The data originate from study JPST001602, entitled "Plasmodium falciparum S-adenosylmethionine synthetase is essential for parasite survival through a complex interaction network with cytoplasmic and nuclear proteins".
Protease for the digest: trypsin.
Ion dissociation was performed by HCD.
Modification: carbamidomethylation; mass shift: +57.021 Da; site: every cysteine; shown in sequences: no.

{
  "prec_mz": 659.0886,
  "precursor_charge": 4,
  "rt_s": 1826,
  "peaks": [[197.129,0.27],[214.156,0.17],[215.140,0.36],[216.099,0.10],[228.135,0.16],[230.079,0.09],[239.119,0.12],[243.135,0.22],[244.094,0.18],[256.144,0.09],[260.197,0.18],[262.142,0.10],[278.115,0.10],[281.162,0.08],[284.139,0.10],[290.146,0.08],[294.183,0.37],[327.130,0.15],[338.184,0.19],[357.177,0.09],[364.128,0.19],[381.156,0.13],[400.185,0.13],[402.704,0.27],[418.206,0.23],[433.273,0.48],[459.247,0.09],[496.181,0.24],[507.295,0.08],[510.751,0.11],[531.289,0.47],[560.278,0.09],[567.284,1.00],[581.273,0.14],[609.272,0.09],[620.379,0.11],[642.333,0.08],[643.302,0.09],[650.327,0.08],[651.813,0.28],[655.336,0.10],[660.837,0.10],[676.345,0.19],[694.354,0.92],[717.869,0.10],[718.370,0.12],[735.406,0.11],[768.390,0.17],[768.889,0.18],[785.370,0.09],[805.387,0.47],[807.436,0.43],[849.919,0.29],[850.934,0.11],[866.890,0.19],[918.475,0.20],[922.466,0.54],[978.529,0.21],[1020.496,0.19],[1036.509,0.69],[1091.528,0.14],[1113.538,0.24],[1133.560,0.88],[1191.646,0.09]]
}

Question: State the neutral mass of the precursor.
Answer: M = (m/z − 1.00728) × 4 = 2632.325 Da.

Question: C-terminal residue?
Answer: Lysine [K].

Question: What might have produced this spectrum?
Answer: QLSIHNELYTNENVDKDINVFK, very strong, 99%

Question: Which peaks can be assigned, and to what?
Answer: y2 294.183, y3^2+ 197.129, y4 507.295, y5 620.379, y6 735.406, y8 978.529, y10 1191.646, y11^2+ 660.837, y12^2+ 717.869, y13^2+ 768.390, y14^2+ 849.919, y6-NH3 718.370, b5-H2O^2+ 281.162, b6-NH3 676.345, b6-H2O^2+ 338.184, b7-NH3 805.387, b7-H2O^2+ 402.704, b8-NH3 918.475, b8-H2O^2+ 459.247, a2 214.156, int NEL 357.177, int HNE 381.156, y13^2+ isotope 768.889

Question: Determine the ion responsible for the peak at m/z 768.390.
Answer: m/z 768.390: y13^2+, the last 13 residues (TNENVDKDINVFK), charge 2+.